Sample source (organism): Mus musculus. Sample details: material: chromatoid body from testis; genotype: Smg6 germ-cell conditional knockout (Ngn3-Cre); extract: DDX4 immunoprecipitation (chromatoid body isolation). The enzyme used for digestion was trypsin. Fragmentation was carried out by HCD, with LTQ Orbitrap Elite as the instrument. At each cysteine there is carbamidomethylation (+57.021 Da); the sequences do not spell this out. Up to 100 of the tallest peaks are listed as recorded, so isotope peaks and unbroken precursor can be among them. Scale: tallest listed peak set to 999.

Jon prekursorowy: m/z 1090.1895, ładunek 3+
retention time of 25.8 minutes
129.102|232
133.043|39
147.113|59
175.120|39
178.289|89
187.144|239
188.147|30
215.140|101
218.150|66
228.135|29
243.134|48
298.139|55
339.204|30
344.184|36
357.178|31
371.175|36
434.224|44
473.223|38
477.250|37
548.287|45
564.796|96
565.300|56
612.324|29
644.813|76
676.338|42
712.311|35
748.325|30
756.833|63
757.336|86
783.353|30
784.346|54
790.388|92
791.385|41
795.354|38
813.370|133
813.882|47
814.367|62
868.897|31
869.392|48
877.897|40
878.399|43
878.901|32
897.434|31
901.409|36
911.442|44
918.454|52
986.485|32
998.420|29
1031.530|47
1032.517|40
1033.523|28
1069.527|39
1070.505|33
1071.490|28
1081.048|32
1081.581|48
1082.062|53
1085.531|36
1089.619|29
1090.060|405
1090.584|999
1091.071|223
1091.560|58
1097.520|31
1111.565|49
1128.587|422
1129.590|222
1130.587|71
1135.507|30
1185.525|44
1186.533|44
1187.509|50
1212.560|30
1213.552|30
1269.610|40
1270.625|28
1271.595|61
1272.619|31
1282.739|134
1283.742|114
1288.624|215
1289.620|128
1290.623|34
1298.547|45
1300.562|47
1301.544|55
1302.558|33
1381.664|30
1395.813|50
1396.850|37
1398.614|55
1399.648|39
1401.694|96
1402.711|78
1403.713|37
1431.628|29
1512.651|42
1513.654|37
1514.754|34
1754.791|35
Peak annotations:
147.11  y1
218.15  y2
477.25  y4
548.29  y5
676.34  y6
790.39  y7
918.45  y8
1031.53  y9
1128.59  y10
564.80  y10^2
1288.62  y11
644.81  y11^2
1401.69  y12
1514.75  y13
215.14  b2
344.18  b3
473.22  b4
783.35  b6
911.44  b7
1097.52  b9
1212.56  b10
1398.61  b12
1512.65  b13
756.83  b13^2
813.37  b14^2
1754.79  b15
877.90  b15^2
129.10  y1-H2O
901.41  y8-NH3
1111.57  y10-NH3
1271.60  y11-NH3
748.33  b13-NH3^2
868.90  b15-H2O^2
869.39  b15-NH3^2
187.14  a2
1069.53  a9
228.14  internal NL
243.13  internal IE
339.20  internal PLQ
357.18  internal ENL
371.18  internal LCP
133.04  imm(C(cam))
188.15  a2 iso1
565.30  y10^2 iso1
757.34  b13^2 iso1
791.39  y7 iso1
878.40  b15^2 iso1
878.90  b15^2 iso2
1129.59  y10 iso1
1130.59  y10 iso2
1289.62  y11 iso1
1290.62  y11 iso2
1513.65  b13 iso1
Best hit: TIEEFYKGEDGENLEILCPLQNQACVAK
Confidence: very strong
Could also be: -
PTMs: only the fixed ones
Mass error: +1.2 ppm
Backbone bonds with an ion: 22 of 27
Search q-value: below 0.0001
Source protein: RING finger protein 17 (Rnf17, Q99MV7)
Species: Mus musculus
Stretches of unproven order: T1-I2, F5-Y6, G8-E9, G11-E12, C25-V26